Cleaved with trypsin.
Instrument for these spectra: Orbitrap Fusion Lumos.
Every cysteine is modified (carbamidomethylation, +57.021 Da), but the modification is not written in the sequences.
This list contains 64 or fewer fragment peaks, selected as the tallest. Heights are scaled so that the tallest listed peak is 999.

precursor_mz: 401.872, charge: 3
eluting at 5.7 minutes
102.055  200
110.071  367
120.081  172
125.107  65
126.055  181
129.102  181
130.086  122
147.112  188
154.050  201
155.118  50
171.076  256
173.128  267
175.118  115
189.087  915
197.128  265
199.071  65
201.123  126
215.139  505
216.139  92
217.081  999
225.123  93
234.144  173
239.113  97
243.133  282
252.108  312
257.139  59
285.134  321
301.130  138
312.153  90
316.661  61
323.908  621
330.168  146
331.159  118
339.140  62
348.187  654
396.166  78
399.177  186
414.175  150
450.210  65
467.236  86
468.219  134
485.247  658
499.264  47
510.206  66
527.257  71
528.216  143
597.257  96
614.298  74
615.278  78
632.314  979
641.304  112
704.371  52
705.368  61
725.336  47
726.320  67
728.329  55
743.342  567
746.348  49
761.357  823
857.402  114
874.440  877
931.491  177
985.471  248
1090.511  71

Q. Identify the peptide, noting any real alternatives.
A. LSELEFHNSK
Est. probability: 0.99
Runners-up: none in contention

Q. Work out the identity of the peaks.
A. 217.08 [int(SE)], 632.31 [y5], 189.09 [int(SE-CO)], 874.44 [y7], 761.36 [y6], 485.25 [y4], 348.19 [y3], 743.34 [y6-H2O], 215.14 [int(EL-CO)], 110.07 [immonium H], 285.13 [int(FH)], 252.11 [int(HN)], 243.13 [int(EL)], 173.13 [a2], 985.47 [y8-H2O], 102.06 [immonium E], 147.11 [y1], 399.18 [int(FHN)], 129.10 [y1-H2O], 234.14 [y2], 120.08 [immonium F], 414.18 [int(EFH)], 330.17 [b3], 528.22 [int(EFHN)], 468.22 [y4-NH3], 201.12 [b2], 130.09 [y1-NH3], 331.16 [y3-NH3], 225.12 [int(EL-H2O)], 312.15 [b3-H2O], 467.24 [y4-H2O], 396.17 [int(EFH-H2O)], 614.30 [y5-H2O], 527.26 [int(LEFH)], 1090.51 [y9], 199.07 [int(SE-H2O)], 339.14 [int(HNS)], 316.66 [y5++], 257.14 [int(FH-CO)]

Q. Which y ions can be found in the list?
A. y1, y2, y3, y4, y5, y6, y7 and y9.

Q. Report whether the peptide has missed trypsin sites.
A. The peptide contains none.

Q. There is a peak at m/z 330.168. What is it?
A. The peak at m/z 330.168 is assigned to b3, which represents the first 3 residues (LSE), charge 1+.

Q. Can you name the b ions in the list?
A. b2 and b3.